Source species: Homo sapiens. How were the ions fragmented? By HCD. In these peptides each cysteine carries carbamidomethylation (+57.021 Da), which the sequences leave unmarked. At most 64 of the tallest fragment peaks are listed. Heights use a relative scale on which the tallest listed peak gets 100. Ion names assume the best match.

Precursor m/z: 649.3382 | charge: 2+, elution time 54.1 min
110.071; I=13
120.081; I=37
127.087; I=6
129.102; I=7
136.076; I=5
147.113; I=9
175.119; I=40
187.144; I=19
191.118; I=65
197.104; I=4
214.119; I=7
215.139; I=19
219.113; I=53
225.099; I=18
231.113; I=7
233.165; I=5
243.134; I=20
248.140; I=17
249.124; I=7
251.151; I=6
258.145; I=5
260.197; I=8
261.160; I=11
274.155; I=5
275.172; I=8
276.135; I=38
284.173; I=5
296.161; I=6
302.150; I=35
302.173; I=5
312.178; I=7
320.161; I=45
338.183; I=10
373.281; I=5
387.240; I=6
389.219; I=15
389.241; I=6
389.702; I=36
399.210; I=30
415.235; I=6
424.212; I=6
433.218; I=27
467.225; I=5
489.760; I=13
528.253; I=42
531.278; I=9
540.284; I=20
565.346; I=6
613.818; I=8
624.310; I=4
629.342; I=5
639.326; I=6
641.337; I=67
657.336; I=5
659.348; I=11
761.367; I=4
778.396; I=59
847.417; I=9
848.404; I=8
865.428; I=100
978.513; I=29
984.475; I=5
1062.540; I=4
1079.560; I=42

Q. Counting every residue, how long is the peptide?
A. 11 amino acid residues.

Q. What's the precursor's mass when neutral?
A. Using (m/z − 1.00728) × 2, the mass is 1296.662 Da.

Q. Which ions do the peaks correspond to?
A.
imm(H) 110.07
imm(F) 120.08
y1 175.12
internal-TL-CO 187.14
a2 191.12
internal-SH-CO 197.10
internal-TL 215.14
b2 219.11
internal-SH 225.10
internal-FT-H2O 231.11
internal-LE 243.13
internal-FT 249.12
internal-HL 251.15
b3-H2O 302.15
internal-TLS 302.17
y2 312.18
b3 320.16
internal-LSH 338.18
y6^2+ 389.70
y3 399.21
b4-H2O 415.24
y7-H2O^2+ 424.21
y7^2+ 433.22
internal-SHLE 467.23
y8^2+ 489.76
y4 528.25
y9-H2O^2+ 531.28
y9^2+ 540.28
y10^2+ 613.82
y5-NH3 624.31
a6 629.34
b6-H2O 639.33
y5 641.34
b6 657.34
y6-NH3 761.37
y6 778.40
y7-H2O 847.42
y7-NH3 848.40
y7 865.43
y8 978.51
y9-NH3 1062.54
y9 1079.56

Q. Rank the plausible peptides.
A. AFTLSHLESHR - near certain

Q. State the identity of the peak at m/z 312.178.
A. Peak m/z 312.178 -> y2: the last 2 residues (HR), charge 1+.

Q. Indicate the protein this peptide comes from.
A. BOS complex subunit NCLN (NCLN, Q969V3), residues 382 to 392.